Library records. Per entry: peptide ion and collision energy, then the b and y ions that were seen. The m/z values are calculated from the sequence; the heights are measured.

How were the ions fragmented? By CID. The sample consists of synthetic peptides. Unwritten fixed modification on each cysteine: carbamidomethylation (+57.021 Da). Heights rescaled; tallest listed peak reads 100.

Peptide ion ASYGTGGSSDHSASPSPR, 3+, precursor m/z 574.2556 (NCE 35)
272.1479	32	y5²⁺
272.1717	32	y2
322.1397	7	b3
351.1825	6	y7²⁺
359.2037	5	y3
379.1612	13	b4
419.7119	8	y8²⁺
456.2565	5	y4
480.2089	22	b5
510.7045	8	b11²⁺
537.2303	5	b6
543.2885	9	y5
564.2574	25	y11²⁺
592.7682	26	y12²⁺
594.2518	6	b7
614.3256	2	y6
621.2789	100	y13²⁺
633.2551	2	b14²⁺
671.8027	32	y14²⁺
681.7815	3	b15²⁺
701.3577	13	y7
768.3159	4	b9
781.8452	97	y16²⁺
825.3611	3	y17²⁺
1107.4337	3	b12
1178.4708	2	b13

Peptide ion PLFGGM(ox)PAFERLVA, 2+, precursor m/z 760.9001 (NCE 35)
302.2074	1	y3
358.2125	3	b3
403.2320	1	y7²⁺
415.2340	2	b4
451.7584	1	y8²⁺
458.3085	5	y4
472.2554	2	b5
525.2761	1	y9²⁺
553.7868	1	y10²⁺
582.2975	1	y11²⁺
587.3511	6	y5
610.3000	7	b11²⁺
619.2908	13	b6
655.8317	13	y12²⁺
666.8421	41	b12²⁺
712.3738	7	y13²⁺
716.3436	100	b7
716.3763	100	b13²⁺
734.4196	7	y6
787.3807	3	b8
805.4567	1	y7
902.5094	45	y8
934.4492	4	b9
1049.5448	3	y9
1063.4917	4	b10
1106.5663	5	y10
1163.5878	12	y11
1219.5929	1	b11
1310.6561	10	y12
1332.6769	1	b12
1423.7402	1	y13

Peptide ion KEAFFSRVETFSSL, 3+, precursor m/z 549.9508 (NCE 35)
219.1339	6	y2
258.1448	1	b2
306.1660	4	y3
312.1630	1	b5²⁺
329.1819	1	b3
355.6790	1	b6²⁺
453.2344	2	y4
469.7507	1	y8²⁺
476.2504	1	b4
483.2638	2	b8²⁺
513.2667	1	y9²⁺
554.2820	1	y5
586.8010	1	y10²⁺
598.3090	7	b10²⁺
623.3188	1	b5
660.3351	1	y11²⁺
671.8431	28	b11²⁺
683.3246	1	y6
695.8537	2	y12²⁺
710.3508	1	b6
715.3591	39	b12²⁺
758.8752	100	b13²⁺
760.3750	11	y13²⁺
782.3931	1	y7
866.4519	1	b7
965.5203	1	b8
1025.5262	1	y9
1094.5629	1	b9
1319.6631	1	y11

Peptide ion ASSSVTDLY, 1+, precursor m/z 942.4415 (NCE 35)
295.1652	1	y2
333.1405	1	b4
410.1922	1	y3
432.2089	6	b5
511.2399	6	y4
533.2566	3	b6
610.3083	3	y5
648.2835	20	b7
697.3403	5	y6
761.3676	100	b8
784.3723	3	y7
871.4044	1	y8

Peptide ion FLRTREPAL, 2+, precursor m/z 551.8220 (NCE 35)
203.1390	6	y2
261.1598	8	b2
293.1714	2	y5²⁺
300.1918	17	y3
337.7085	26	b5²⁺
402.2298	100	b6²⁺
417.2609	13	b3
421.7458	18	y7²⁺
429.2344	8	y4
450.7561	4	b7²⁺
478.2878	44	y8²⁺
486.2747	45	b8²⁺
518.3085	4	b4
585.3355	8	y5
674.4097	17	b5
686.3832	34	y6
803.4523	3	b6
842.4843	5	y7
900.5050	1	b7
955.5684	7	y8
971.5421	1	b8

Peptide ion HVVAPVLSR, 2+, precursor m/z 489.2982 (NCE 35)
175.1190	1	y1
237.1346	45	b2
262.1510	1	y2
286.1818	1	y5²⁺
302.1843	1	b6²⁺
321.7003	1	y6²⁺
336.2030	7	b3
358.7263	1	b7²⁺
371.2345	1	y7²⁺
375.2350	1	y3
402.2423	1	b8²⁺
407.2401	7	b4
420.7687	1	y8²⁺
474.3035	1	y4
504.2929	1	b5
571.3562	12	y5
603.3613	1	b6
642.3933	19	y6
716.4454	1	b7
741.4617	100	y7
803.4774	1	b8
840.5302	10	y8

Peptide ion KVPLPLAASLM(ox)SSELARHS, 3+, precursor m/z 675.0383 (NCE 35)
200.1086	1	y3²⁺
228.1707	3	b2
243.1088	1	y2
268.1837	1	b5²⁺
292.1692	1	y5²⁺
325.2234	1	b3
360.2444	1	b7²⁺
399.2099	1	y3
400.2065	1	y7²⁺
438.3075	1	b4
439.2789	1	b9²⁺
443.7225	1	y8²⁺
470.2470	1	y4
517.2402	1	y9²⁺
535.3602	1	b5
569.3386	1	b11²⁺
573.7822	1	y10²⁺
583.3311	2	y5
617.2982	2	y11²⁺
648.4443	2	b6
652.8168	2	y12²⁺
656.3707	8	b13²⁺
688.3354	1	y13²⁺
712.3737	1	y6
719.4814	1	b7
744.8774	1	y14²⁺
777.4340	1	b15²⁺
790.5186	5	b8
793.4037	16	y15²⁺
799.4057	1	y7
812.9526	1	b16²⁺
849.9458	1	y16²⁺
877.5505	1	b9
886.4377	2	y8
891.0031	3	b17²⁺
898.4722	100	y17²⁺
948.0064	16	y18²⁺
959.5326	1	b18²⁺
990.6346	1	b10
1033.4731	1	y9
1137.6700	1	b11
1146.5571	1	y10
1224.7020	1	b12
1233.5892	1	y11
1304.6263	1	y12
1311.7341	1	b13
1375.6635	1	y13
1440.7767	1	b14
1553.8607	1	b15
1585.8003	1	y15

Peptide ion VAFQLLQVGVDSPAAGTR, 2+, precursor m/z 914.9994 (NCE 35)
276.1666	1	y2
318.1812	1	b3
333.1881	5	y3
404.2252	3	y4
437.2249	1	y9²⁺
446.2398	1	b4
475.2623	1	y5
515.2698	1	y11²⁺
559.3239	6	b5
572.3151	33	y6
635.8411	1	y13²⁺
659.3471	30	y7
672.4079	14	b6
692.3832	1	y14²⁺
756.4125	6	y15²⁺
774.3741	33	y8
800.4665	24	b7
829.9467	6	y16²⁺
865.4652	2	y17²⁺
873.4424	19	y9
899.5349	62	b8
930.4639	100	y10
956.5564	13	b9
1029.5323	33	y11
1055.6248	26	b10
1157.5909	23	y12
1170.6517	15	b11
1257.6837	22	b12
1270.6750	13	y13
1354.7366	1	b13
1383.7590	6	y14
1425.7737	3	b14
1496.8108	9	b15
1511.8176	1	y15
1553.8323	2	b16
1654.8799	2	b17